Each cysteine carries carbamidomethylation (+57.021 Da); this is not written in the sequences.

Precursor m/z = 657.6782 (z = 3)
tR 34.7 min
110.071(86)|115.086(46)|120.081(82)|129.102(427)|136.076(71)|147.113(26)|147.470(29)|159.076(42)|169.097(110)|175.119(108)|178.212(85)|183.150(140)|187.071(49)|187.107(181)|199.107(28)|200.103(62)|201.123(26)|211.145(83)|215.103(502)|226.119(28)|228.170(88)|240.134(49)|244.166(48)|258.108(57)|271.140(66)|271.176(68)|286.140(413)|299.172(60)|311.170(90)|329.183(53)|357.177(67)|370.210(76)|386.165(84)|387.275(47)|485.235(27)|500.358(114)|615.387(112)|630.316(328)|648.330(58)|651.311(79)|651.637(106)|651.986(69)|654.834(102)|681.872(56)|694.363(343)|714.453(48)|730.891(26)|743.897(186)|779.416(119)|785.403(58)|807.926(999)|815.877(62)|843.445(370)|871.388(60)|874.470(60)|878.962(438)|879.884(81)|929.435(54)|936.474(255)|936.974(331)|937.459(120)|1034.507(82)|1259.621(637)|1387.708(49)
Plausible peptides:
  VDAAGAVKPQCCVDIVIR (0.99)
Mods: only the fixed ones
Formula: C83H143N25O26S2
Precursor mass error: +2.5 ppm
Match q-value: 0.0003
Peak annotations: 807.926: y14²⁺; 1259.621: y10; 215.103: b2; 878.962: y16²⁺; 286.140: b3; 843.445: y15²⁺; 694.363: y11²⁺; 936.974: y17²⁺ isotope; 630.316: y10²⁺; 936.474: y17²⁺; 743.897: y12²⁺; 187.107: a2; 779.416: y13²⁺; 500.358: y4; 615.387: y5; 175.119: y1; 228.170: VK internal; 1034.507: y8; 271.176: y2-NH3; 357.177: b4; 271.140: AAGA internal; 200.103: AAG internal; 299.172: AGAV internal; 258.108: DAA internal; 329.183: a4; 187.071: DA internal; 1387.708: y11; 714.453: y6; 387.275: y3; 159.076: DA-CO internal; 226.119: PQ internal; 485.235: b6

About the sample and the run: The sample: run type: standard; material: synthetic tryptic peptide pool. Fragmentation by HCD; spectra measured on Orbitrap Fusion ETD. The sample consists of synthetic peptides.